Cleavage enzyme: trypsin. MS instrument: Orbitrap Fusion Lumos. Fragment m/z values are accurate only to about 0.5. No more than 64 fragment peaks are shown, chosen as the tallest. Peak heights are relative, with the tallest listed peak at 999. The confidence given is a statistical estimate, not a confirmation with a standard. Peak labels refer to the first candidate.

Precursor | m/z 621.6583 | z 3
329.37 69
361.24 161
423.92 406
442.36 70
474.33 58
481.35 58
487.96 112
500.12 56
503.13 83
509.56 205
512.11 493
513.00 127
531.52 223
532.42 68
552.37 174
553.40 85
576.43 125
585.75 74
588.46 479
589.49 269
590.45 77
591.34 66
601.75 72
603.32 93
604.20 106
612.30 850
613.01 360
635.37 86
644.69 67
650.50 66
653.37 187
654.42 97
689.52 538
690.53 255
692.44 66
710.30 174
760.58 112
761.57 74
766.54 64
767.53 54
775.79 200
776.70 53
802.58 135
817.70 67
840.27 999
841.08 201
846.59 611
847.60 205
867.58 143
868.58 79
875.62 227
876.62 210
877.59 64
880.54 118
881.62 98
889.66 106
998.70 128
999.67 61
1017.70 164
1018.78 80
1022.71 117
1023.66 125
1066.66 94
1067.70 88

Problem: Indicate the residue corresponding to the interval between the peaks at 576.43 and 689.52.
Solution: For a gap of 113.09, the match is leucine or isoleucine (L/I), with residue mass 113.08.

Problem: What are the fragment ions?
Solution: [(650.50, "y6"), (846.59, "y8 +PV"), (423.92, "y8++"), (487.96, "y9++ +K"), (531.52, "y10++ +S"), (644.69, "y12++ +LL"), (710.30, "y13++ +M"), (775.79, "y14++ +M"), (840.27, "y15++ +E"), (576.43, "b5"), (689.52, "b6 +L"), (802.58, "b7 +L"), (889.66, "b8 +S"), (1017.70, "b9 +K"), (509.56, "b9++"), (690.53, "b6 iso1"), (847.60, "y8 iso1"), (1018.78, "b9 iso1")]

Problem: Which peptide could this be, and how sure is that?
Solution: {"AIEMMLLSKPVTSEEGK": "confident"}